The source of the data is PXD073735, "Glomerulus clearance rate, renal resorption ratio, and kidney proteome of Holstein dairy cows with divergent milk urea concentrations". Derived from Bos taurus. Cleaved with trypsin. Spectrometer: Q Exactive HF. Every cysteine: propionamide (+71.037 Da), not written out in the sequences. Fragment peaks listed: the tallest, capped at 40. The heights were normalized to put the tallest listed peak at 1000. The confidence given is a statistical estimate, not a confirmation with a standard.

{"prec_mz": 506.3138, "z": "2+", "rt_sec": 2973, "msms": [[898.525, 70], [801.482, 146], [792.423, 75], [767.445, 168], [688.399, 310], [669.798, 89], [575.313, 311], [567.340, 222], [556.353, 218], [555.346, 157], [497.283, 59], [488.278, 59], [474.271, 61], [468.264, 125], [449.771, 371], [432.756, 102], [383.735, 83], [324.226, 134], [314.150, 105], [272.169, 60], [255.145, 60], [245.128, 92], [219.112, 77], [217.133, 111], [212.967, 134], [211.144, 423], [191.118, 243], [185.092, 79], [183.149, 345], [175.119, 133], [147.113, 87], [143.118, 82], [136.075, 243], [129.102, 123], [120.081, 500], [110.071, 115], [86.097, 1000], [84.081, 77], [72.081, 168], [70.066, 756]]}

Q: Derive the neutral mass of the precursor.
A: Computed: 1010.613 Da. Method: (m/z − 1.00728) × 2.

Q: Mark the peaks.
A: 175.119 = y1, 272.169 = y2, 474.271 = y4, 575.313 = y5, 688.399 = y6, 801.482 = y7, 898.525 = y8, 449.771 = y8++, 211.144 = b2, 324.226 = b3, 255.145 = y2-NH3, 183.149 = a2, 70.066 = imm P, 86.097 = imm L/I

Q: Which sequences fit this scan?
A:
1) IPLITTTPR, 0.99

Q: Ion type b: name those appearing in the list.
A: b2 and b3.